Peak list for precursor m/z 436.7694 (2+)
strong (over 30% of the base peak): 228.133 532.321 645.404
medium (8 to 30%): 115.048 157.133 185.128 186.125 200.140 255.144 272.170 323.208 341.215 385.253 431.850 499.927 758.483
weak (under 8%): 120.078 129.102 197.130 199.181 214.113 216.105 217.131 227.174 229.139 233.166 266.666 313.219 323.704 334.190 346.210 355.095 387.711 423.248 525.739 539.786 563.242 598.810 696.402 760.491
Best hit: NLIAKWK
ID confidence: favoured
Neutral mass: 871.524 Da
Explained peaks:
b2: 228.133
y4: 532.321
y5: 645.404
b3: 341.215
int IA: 185.128
y6: 758.483
int IA-CO: 157.133
y5++: 323.208
a2: 200.140
a3: 313.219
y1-H2O: 129.102
int LI-CO: 199.181
y4++: 266.666
int LI: 227.174

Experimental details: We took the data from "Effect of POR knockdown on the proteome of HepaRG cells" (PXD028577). The material is from Homo sapiens. The proteins had been digested by trypsin. The instrument used was 6550 iFunnel Q-TOF LC/MS.